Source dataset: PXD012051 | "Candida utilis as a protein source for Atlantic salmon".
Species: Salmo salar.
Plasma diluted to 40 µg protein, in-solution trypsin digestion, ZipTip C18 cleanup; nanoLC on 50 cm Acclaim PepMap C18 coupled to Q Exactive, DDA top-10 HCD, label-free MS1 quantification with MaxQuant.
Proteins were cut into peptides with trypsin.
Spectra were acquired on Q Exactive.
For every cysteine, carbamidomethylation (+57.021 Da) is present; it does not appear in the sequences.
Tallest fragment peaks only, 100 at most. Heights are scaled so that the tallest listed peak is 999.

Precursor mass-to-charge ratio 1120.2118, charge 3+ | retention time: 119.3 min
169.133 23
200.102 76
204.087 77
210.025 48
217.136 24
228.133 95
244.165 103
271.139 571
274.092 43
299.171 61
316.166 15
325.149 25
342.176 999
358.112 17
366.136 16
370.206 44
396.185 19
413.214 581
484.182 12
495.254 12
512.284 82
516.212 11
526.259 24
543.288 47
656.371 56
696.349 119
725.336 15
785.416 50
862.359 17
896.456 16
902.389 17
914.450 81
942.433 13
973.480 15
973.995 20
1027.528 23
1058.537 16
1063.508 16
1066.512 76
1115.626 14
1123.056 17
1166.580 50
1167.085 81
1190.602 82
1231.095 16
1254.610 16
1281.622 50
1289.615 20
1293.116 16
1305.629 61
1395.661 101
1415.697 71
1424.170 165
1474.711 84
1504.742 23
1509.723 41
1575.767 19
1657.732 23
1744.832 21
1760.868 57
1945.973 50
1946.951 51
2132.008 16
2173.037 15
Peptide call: (+43.01)-VQAAVGPMTESLGEGQGQAAKDYIEELQGNPK
Estimated confidence: probable, 90%
Chemical formula: C142H228N40O52S; Theoretical neutral mass: 3357.6147 Da; Matched intensity: 82%; Cleavages seen: 21 of 31; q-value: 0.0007; From protein: Apolipoprotein A-II (apoa2, A0A1S3N7Q2); Species: Salmo salar; Order not shown by the fragments: V1-Q2, P7-M8, G13-E14, G15-Q16, G17-A19, A20-K21, Q28-N30, P31-K32
Peak assignments:
ion	m/z
y2 +PK	244.17
y5 +QGN	543.29
y6 +L	656.37
y7 +E	785.42
y8 +E	914.45
y9 +I	1027.53
y10 +Y	1190.60
y11 +D	1305.63
y13 +AK	1504.74
y16 +GQA	1760.87
y18 +GQ	1945.97
y18²⁺	973.48
y20 +GE	2132.01
y20²⁺	1066.51
y21²⁺ +L	1123.06
y22²⁺ +S	1166.58
y23²⁺ +E	1231.10
y24²⁺ +T	1281.62
y26²⁺ +PM	1395.66
y27²⁺ +G	1424.17
b2 +(+43.01)-VQ	271.14
b3 +A	342.18
b4 +A	413.21
b5 +V	512.28
y5-NH3	526.26
y8-H2O	896.46
y12-H2O	1415.70
b3-NH3	325.15
b4-NH3	396.19
b5-NH3	495.25
internal-QA	200.10
internal-AVG	228.13
internal-LQG	299.17
internal-QAAV	370.21
y22²⁺ isotope	1167.09